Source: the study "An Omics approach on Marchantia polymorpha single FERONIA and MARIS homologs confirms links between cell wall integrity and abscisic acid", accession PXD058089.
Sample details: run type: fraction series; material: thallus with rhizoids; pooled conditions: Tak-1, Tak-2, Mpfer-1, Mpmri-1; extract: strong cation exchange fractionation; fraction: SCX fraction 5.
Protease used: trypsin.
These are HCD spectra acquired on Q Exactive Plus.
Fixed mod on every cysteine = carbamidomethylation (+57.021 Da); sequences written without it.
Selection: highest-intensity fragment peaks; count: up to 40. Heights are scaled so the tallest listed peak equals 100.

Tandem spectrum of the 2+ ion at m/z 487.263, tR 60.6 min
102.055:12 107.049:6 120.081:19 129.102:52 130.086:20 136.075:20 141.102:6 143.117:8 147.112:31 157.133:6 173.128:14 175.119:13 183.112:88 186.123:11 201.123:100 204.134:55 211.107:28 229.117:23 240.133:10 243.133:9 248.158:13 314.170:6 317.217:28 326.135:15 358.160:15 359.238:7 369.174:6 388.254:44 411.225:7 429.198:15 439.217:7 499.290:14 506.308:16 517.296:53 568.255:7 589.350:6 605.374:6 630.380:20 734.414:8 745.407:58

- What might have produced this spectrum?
    EVDLEALGK [very high]

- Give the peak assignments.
  a1 = 102.06, y1-H2O = 129.10, y1-NH3 = 130.09, y1 = 147.11, y2-H2O = 186.12, a2 = 201.12, y2 = 204.13, b2-H2O = 211.11, b2 = 229.12, internal-LE = 243.13, internal-LEA = 314.17, y3 = 317.22, b3-H2O = 326.14, internal-DLE = 358.16, y4 = 388.25, internal-DLEA = 429.20, b4-H2O = 439.22, y5-H2O = 499.29, y5 = 517.30, b5-H2O = 568.26, y6 = 630.38, y7 = 745.41

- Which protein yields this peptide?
  Uncharacterized protein (AXG93_313s1110, A0A176VD67), residues 673 to 681.

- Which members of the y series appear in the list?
  y1, y2, y3, y4, y5, y6 and y7.

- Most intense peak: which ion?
  Ion: a2. m/z: 201.123. Corresponds to the first 2 residues (EV), charge 1+, minus CO.